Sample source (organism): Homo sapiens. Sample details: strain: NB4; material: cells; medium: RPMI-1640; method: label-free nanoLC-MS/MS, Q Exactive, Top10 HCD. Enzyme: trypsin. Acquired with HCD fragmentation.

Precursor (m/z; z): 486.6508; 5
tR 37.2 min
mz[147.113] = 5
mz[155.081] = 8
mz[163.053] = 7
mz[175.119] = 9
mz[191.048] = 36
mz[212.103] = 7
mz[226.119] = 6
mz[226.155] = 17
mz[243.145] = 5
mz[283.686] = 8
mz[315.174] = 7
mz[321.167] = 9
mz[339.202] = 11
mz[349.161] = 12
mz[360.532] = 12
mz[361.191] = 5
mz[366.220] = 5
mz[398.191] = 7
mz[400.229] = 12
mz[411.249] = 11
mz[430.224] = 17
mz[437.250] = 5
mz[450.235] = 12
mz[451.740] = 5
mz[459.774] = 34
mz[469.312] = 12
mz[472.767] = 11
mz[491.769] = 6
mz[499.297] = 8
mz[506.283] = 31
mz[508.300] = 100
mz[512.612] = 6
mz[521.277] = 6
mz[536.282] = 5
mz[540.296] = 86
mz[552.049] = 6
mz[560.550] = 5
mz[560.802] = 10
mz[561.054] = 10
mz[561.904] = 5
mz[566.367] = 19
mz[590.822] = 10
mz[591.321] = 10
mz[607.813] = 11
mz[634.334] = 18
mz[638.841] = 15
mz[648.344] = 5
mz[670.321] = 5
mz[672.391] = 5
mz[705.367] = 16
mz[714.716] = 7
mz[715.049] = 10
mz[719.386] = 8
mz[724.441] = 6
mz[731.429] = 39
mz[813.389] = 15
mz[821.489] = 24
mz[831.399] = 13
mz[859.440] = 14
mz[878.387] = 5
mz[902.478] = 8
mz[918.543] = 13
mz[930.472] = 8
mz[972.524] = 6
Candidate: [+43.0058]-M[+15.9949]PGGPKPGGGPGLSTPGGHPKPPHR (very likely, 90%)
Chemical formula: C105H165N35O30S
Matched intensity: 37%
Bond coverage: 10 of 24
From protein: Splicing factor, proline- and glutamine-rich (SFPQ, P23246)
Organism: Homo sapiens
Precursor neutral mass: 2428.218 Da
Residues the ladder does not order: G3-P11, G12-L13, G17-H19, P20-K21, P22-H24
Fragment assignments:
mz[147.113] = 5 = n/a
mz[155.081] = 8 = n/a
mz[163.053] = 7 = a1+
mz[175.119] = 9 = y1+
mz[191.048] = 36 = b1+
mz[212.103] = 7 = int(PGG)
mz[226.119] = 6 = n/a
mz[226.155] = 17 = n/a
mz[243.145] = 5 = n/a
mz[283.686] = 8 = n/a
mz[315.174] = 7 = n/a
mz[321.167] = 9 = n/a
mz[339.202] = 11 = n/a
mz[349.161] = 12 = int(PGGH)
mz[360.532] = 12 = y10+++
mz[361.191] = 5 = n/a
mz[366.220] = 5 = y6++
mz[398.191] = 7 = n/a
mz[400.229] = 12 = n/a
mz[411.249] = 11 = n/a
mz[430.224] = 17 = n/a
mz[437.250] = 5 = int(PGGPK)
mz[450.235] = 12 = n/a
mz[451.740] = 5 = n/a
mz[459.774] = 34 = n/a
mz[469.312] = 12 = n/a
mz[472.767] = 11 = n/a
mz[491.769] = 6 = y9++
mz[499.297] = 8 = n/a
mz[506.283] = 31 = y4+
mz[508.300] = 100 = n/a
mz[512.612] = 6 = n/a
mz[521.277] = 6 = n/a
mz[536.282] = 5 = n/a
mz[540.296] = 86 = y10++
mz[552.049] = 6 = n/a
mz[560.550] = 5 = n/a
mz[560.802] = 10 = n/a
mz[561.054] = 10 = n/a
mz[561.904] = 5 = n/a
mz[566.367] = 19 = n/a
mz[590.822] = 10 = y11++
mz[591.321] = 10 = y11++ isotope
mz[607.813] = 11 = n/a
mz[634.334] = 18 = y12++
mz[638.841] = 15 = n/a
mz[648.344] = 5 = n/a
mz[670.321] = 5 = n/a
mz[672.391] = 5 = n/a
mz[705.367] = 16 = n/a
mz[714.716] = 7 = y23+++
mz[715.049] = 10 = y23+++ isotope
mz[719.386] = 8 = y14++
mz[724.441] = 6 = n/a
mz[731.429] = 39 = y6+
mz[813.389] = 15 = n/a
mz[821.489] = 24 = n/a
mz[831.399] = 13 = n/a
mz[859.440] = 14 = n/a
mz[878.387] = 5 = b10-NH3+
mz[902.478] = 8 = n/a
mz[918.543] = 13 = n/a
mz[930.472] = 8 = n/a
mz[972.524] = 6 = n/a